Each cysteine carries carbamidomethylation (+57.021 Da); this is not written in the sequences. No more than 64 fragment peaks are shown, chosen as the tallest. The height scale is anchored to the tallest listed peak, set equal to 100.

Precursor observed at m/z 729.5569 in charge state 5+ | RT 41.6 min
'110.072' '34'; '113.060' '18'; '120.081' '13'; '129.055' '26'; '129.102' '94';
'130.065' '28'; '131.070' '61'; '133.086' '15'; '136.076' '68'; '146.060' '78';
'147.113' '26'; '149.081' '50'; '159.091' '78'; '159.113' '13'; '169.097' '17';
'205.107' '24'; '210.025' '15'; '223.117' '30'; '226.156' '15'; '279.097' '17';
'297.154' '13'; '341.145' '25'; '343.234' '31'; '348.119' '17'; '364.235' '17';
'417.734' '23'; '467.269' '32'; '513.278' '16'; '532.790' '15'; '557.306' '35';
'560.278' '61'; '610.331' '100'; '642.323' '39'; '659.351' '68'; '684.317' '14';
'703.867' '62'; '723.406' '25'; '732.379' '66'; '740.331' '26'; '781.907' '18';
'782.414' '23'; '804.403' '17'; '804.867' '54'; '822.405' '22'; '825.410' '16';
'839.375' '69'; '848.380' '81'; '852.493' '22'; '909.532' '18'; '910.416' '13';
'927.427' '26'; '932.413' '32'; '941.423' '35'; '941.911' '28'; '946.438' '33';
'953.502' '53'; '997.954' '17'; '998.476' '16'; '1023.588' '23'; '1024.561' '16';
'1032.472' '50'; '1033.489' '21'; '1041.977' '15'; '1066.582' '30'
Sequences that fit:
1. ARDTLPQSESHQEESWLSVGPGGEITELPASAHK	99%
Matched intensity: 52% | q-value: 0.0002 | Protein match: Transcription termination factor 1 (TTF1, Q15361) | Position in protein: 183-216 | Species: Homo sapiens | Residues whose order the peaks leave open: A1-L5, P6-Q7, S8-E9, S10-E13, P21-E24, T26-E27, A30-H33
Marked peaks:
  147.113 y1
  513.278 y5
  610.331 y6
  723.406 y7
  953.502 y9
  1066.582 y10
  703.867 y14(2+)
  732.379 y15(2+)
  781.907 y16(2+)
  557.306 b5
  782.414 b7
  998.476 b9
  740.331 b13(2+)
  804.867 b14(2+)
  848.380 b15(2+)
  941.423 b16(2+)
  997.954 b17(2+)
  129.102 y1-H2O
  297.154 y6-NH3(2+)
  417.734 y8-H2O(2+)
  839.375 b15-H2O(2+)
  932.413 b16-H2O(2+)
  1032.472 b18-H2O(2+)
  169.097 int PA
  341.145 int PGGE
  110.072 imm(H)
  159.091 imm(W)

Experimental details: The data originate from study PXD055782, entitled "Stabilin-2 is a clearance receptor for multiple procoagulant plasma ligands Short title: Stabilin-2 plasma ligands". Sample origin: Homo sapiens. The sample: material: cultured cells incubated with human plasma; treatment: human plasma and biotin (TurboID proximity labeling); extract: streptavidin pull-down of biotinylated proteins. Proteins were digested with trypsin. The peptide ions were fragmented by HCD; the mass spectrometer was Q Exactive.